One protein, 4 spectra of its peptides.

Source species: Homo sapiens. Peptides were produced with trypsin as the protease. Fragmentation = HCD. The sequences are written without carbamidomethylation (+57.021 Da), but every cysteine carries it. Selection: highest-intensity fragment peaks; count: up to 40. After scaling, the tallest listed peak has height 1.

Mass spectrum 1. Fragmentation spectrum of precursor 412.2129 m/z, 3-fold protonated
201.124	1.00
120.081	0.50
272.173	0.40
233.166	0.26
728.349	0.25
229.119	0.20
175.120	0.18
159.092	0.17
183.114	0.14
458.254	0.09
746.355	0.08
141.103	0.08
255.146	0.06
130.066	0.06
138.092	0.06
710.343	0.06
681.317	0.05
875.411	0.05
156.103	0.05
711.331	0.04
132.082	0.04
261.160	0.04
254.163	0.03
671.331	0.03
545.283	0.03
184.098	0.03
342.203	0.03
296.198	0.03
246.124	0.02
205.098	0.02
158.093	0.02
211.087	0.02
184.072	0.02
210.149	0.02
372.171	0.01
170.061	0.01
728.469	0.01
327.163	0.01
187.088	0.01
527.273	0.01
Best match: DLLFGSGSWPR
Conf.: high
Also possible: nothing close
Explained peaks: 175.120 (y1); 272.173 (y2); 458.254 (y3); 545.283 (y4); 746.355 (y7); 229.119 (b2); 342.203 (b3); 158.093 (y1-NH3); 254.163 (y2-H2O); 255.146 (y2-NH3); 527.273 (y4-H2O); 671.331 (y6-H2O); 728.349 (y7-H2O); 875.411 (y8-H2O); 201.124 (a2); 205.098 (internal FG); 233.166 (internal LF-CO); 261.160 (internal LF); 120.081 (Imm-F); 159.092 (Imm-W)

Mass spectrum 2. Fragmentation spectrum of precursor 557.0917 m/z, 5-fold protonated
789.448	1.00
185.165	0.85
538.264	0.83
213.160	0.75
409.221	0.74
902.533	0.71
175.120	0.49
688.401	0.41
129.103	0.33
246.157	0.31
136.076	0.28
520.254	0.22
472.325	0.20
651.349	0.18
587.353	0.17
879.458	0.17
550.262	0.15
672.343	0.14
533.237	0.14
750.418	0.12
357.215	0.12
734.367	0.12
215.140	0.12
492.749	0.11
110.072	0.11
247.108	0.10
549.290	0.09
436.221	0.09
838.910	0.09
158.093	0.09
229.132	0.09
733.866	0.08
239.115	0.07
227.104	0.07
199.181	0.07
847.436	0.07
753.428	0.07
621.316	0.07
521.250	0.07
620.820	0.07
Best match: KGSYNPVTHIYTAQDVKEVIEYAR
Conf.: high
Also possible: nothing close
Explained peaks: 175.120 (y1); 246.157 (y2); 409.221 (y3); 538.264 (y4); 651.349 (y5); 750.418 (y6); 879.458 (y7); 436.221 (b4); 550.262 (b5); 847.436 (b8); 492.749 (b9^2); 549.290 (b10^2); 158.093 (y1-NH3); 229.132 (y2-NH3); 520.254 (y4-H2O); 533.237 (b5-NH3); 672.343 (b12-H2O^2); 185.165 (internal VI-CO); 213.160 (internal VI); 239.115 (internal TH); 357.215 (internal VKE); 110.072 (Imm-H); 136.076 (Imm-Y)

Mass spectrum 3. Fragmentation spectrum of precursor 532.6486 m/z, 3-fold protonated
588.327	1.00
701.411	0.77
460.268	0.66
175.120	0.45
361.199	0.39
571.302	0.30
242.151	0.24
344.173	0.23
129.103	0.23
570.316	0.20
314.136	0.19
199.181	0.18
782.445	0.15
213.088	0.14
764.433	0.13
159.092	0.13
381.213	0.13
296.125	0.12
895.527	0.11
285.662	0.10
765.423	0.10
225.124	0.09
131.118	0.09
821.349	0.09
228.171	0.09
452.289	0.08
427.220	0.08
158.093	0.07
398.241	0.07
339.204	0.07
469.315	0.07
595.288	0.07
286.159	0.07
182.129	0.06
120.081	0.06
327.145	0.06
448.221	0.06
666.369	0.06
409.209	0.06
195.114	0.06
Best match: VKIQPDTIIQVWR
Conf.: high
Also possible: nothing close
Explained peaks: 175.120 (y1); 361.199 (y2); 460.268 (y3); 588.327 (y4); 701.411 (y5); 228.171 (b2); 469.315 (b4); 782.445 (b7); 895.527 (b8); 158.093 (y1-NH3); 344.173 (y2-NH3); 570.316 (y4-H2O); 571.302 (y4-NH3); 452.289 (b4-NH3); 764.433 (b7-H2O); 765.423 (b7-NH3); 213.088 (internal PD); 242.151 (internal IQ); 296.125 (internal PDT-H2O); 314.136 (internal PDT); 339.204 (internal IQP); 427.220 (internal PDTI); 159.092 (Imm-W)

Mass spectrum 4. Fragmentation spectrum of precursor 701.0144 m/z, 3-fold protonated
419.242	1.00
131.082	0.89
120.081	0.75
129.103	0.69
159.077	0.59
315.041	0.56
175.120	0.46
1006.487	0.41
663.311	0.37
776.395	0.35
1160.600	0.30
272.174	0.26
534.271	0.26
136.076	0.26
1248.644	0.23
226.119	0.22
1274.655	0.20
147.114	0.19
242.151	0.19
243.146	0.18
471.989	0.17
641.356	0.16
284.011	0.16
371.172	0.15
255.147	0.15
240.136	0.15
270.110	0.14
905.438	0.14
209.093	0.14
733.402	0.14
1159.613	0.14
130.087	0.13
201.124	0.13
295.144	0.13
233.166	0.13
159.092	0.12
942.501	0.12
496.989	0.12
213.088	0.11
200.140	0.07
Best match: SAEGTFFINKTEIEDFPR
Conf.: high
Also possible: nothing close
Explained peaks: 175.120 (y1); 272.174 (y2); 419.242 (y3); 534.271 (y4); 663.311 (y5); 776.395 (y6); 905.438 (y7); 1006.487 (y8); 159.077 (b2); 255.147 (y2-NH3); 270.110 (b3-H2O); 131.082 (a2); 243.146 (internal NK); 295.144 (internal FF); 120.081 (Imm-F)

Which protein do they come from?
Beta-hexosaminidase subunit alpha (HEXA, P06865).

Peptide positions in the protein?
DLLFGSGSWPR (70-80), SAEGTFFINKTEIEDFPR (149-166), KGSYNPVTHIYTAQDVKEVIEYAR (224-247), VKIQPDTIIQVWR (381-393).

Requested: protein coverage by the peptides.
Coverage by residue: 66 of 529 (12%).